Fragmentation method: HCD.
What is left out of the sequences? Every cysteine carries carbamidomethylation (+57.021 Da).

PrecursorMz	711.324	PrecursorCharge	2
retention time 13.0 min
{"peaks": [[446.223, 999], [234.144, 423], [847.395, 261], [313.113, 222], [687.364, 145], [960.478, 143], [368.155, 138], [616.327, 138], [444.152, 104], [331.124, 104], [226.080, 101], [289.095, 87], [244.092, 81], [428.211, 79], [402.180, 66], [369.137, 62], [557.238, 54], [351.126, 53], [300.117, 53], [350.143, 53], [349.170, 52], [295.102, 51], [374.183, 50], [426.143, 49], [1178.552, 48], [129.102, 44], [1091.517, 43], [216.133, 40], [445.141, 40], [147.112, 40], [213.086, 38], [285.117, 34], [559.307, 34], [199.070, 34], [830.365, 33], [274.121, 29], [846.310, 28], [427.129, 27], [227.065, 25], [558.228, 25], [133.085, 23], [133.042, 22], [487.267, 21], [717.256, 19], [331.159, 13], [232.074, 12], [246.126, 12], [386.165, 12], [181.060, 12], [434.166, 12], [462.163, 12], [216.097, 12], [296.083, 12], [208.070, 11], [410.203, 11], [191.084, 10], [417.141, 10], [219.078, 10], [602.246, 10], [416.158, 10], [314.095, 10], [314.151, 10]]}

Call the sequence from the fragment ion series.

The precursor's neutral mass is 1420.633 Da, given m/z 711.324 and charge 2+.

Start at 19.018 (water plus a proton) and follow the y series from the C-terminus:
y1 147.112: +128.094 = K
y2 234.144: +87.032 = S
y3 349.170: +115.026 = D
y4 446.223: +97.053 = P
y5 559.307: +113.084 = L/I
y6 616.327: +57.020 = G
y7 687.364: +71.037 = A
y8 847.395: +160.031 = C(+57.02)
y9 960.478: +113.083 = L/I
y10 1091.517: +131.039 = M
y11 1178.552: +87.035 = S
From the last y ion up to MH+: 243.09 = a gap (could be D + Q, or E + N, or G + W, in either order)

b-ion series, N-terminus onward, starting at 1.007 (a proton):
b2 244.092: +243.085 = a gap (could be D + Q, or E + N, or G + W, in either order)
b3 331.124: +87.032 = S
b4 462.163: +131.039 = M

These singly charged ions give only part of the sequence: [243.085 Da]SMLCAGLPDSK. Read L as L or I.

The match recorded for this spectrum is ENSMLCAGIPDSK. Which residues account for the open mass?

EN weighs 243.086, for the gap of 243.085.
Calculated mass 1420.633 Da; observed 1420.633 Da.

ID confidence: 0.99
Fragment matches:
y1	147.11
y2	234.14
y3	349.17
y4	446.22
y5	559.31
y6	616.33
y7	687.36
y8	847.40
y9	960.48
y10	1091.52
y11	1178.55
b2	244.09
b3	331.12
b4	462.16
y1-H2O	129.10
y2-H2O	216.13
y3-H2O	331.16
y4-H2O	428.21
y8-NH3	830.37
b2-H2O	226.08
b2-NH3	227.07
b3-H2O	313.11
b3-NH3	314.10
b4-H2O	444.15
b4-NH3	445.14
b5-H2O	557.24
b8-NH3	846.31
a2	216.10
a4	434.17
internal-SM-CO	191.08
internal-PD	213.09
internal-SM	219.08
internal-CA	232.07
internal-LC-CO	246.13
internal-LC	274.12
internal-CAG	289.10
internal-PDS	300.12
internal-LCAG	402.18
immonium C(cam)	133.04